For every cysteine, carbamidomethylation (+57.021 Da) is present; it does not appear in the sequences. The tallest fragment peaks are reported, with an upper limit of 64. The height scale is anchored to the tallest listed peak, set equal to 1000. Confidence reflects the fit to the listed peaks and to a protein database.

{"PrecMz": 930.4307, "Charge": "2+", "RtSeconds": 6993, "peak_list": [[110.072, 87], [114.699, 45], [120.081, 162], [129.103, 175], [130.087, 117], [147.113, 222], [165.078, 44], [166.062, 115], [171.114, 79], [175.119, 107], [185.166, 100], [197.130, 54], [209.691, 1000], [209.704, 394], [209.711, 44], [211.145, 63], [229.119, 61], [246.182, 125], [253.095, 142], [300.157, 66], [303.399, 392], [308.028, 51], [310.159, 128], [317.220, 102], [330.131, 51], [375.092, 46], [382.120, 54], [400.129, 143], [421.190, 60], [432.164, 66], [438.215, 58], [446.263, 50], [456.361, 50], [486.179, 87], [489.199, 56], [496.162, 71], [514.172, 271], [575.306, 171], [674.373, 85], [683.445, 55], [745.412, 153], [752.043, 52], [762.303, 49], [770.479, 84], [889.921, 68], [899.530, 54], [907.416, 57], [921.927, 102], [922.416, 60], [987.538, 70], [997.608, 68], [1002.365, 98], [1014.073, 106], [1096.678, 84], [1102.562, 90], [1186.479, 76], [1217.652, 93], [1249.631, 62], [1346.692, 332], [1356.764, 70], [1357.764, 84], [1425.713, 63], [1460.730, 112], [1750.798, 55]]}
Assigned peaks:
- y1, 147.113
- y2, 246.182
- y3, 317.220
- y4, 446.263
- y5, 575.306
- y6, 674.373
- y7, 745.412
- y9, 987.538
- y10, 1102.562
- y11, 1249.631
- y12, 1346.692
- y13, 1460.730
- b1, 166.062
- b2, 253.095
- b3, 400.129
- b4, 514.172
- b8, 1002.365
- b10, 1186.479
- y1-18, 129.103
- y1-17, 130.087
- b3-18, 382.120
- b4-18, 496.162
- a4, 486.179
- int AV, 171.114
- int VE, 229.119
- int AVE, 300.157
- int EEA, 330.131
- int PFDE, 489.199
- Imm-H, 110.072
- Imm-F, 120.081
Peptide: (+27.99)-HSM(+15.99)NPFDEIAVEEAVK
Conf.: 90%
PTMs: formylation on the N-terminus and oxidation on M3 | Formula: C80H122N20O29S | Calculated mass: 1858.8407 Da | Mass error: +3.3 ppm | Bond coverage: 15 of 15 | Measured neutral mass: 1858.847 Da

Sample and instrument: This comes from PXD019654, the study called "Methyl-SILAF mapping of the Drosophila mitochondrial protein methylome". Sampled organism(s): Drosophila melanogaster. The sample was digested using trypsin. Tandem mass spectra were obtained by HCD.